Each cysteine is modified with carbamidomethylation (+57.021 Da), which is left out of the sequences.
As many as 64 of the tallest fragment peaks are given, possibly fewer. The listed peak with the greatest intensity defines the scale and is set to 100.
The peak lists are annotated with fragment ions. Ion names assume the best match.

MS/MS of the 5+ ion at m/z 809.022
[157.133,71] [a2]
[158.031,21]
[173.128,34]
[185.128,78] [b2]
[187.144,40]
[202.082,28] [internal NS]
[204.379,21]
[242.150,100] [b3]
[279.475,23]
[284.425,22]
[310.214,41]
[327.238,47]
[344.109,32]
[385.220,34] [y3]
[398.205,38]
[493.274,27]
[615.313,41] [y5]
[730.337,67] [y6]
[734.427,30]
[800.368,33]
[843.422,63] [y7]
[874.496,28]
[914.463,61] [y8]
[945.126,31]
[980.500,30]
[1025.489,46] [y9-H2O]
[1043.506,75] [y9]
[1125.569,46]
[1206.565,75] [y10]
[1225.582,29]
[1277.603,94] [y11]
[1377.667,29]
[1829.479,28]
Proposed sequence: LAGINSLTITLLAESLKSYKSSMDQVAYEALDTETHK
Assignment confidence: 90%
Modified residues: none; Monoisotopic mass: 4040.0664 Da; Share of listed intensity explained: 57%; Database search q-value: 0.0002; Protein: Lipid/polyisoprenoid-binding YceI-like domain-containing protein (Fjoh_1781, A5FJ05); Protein's organism: Flavobacterium johnsoniae; Order not shown by the fragments: L1-A2, I4-V26, T33-E34, T35-K37

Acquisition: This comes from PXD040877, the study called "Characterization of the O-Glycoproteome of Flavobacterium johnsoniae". Organism(s): Flavobacterium johnsoniae UW101. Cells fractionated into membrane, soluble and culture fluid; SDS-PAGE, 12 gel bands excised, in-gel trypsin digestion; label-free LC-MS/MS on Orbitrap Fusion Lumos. Sample details: strain: UW101; extract: SDS-PAGE gel bands, trypsin digest. The digest was prepared with trypsin. Mass spectrometer: Orbitrap Fusion Lumos.